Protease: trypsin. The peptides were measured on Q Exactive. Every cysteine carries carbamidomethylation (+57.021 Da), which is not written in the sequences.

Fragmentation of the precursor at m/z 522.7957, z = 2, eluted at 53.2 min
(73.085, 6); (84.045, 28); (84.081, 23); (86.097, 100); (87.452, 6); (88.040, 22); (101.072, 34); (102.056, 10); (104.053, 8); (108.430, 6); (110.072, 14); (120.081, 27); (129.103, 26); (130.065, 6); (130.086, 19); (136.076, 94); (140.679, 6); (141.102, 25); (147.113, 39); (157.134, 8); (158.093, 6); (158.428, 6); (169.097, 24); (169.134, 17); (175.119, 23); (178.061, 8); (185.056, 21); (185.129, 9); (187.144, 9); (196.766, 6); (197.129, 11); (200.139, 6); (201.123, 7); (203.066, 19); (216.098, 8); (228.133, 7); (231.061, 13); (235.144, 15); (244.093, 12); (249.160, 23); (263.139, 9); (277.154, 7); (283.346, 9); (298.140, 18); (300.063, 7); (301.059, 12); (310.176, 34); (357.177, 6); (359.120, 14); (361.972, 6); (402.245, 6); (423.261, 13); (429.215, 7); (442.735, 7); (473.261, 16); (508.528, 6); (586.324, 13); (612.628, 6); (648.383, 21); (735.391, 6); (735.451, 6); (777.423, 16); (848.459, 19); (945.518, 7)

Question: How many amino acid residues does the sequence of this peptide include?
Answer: Its length is 9 residues.

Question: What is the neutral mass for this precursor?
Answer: In daltons, 1043.577, from (m/z − 1.00728) × 2.

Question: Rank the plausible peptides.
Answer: VPAEFVVQR (near certain)

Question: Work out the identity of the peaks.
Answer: 101.072 Imm-Q, 84.045 Imm-E-H2O, 120.081 Imm-F, 175.119 y1+, 648.383 y5+, 848.459 y7+, 169.134 a2+, 473.261 y8++, 777.423 y6+, 197.129 b2+, 102.056 Imm-E, 945.518 y8+, 158.093 y1-NH3+, 402.245 y3+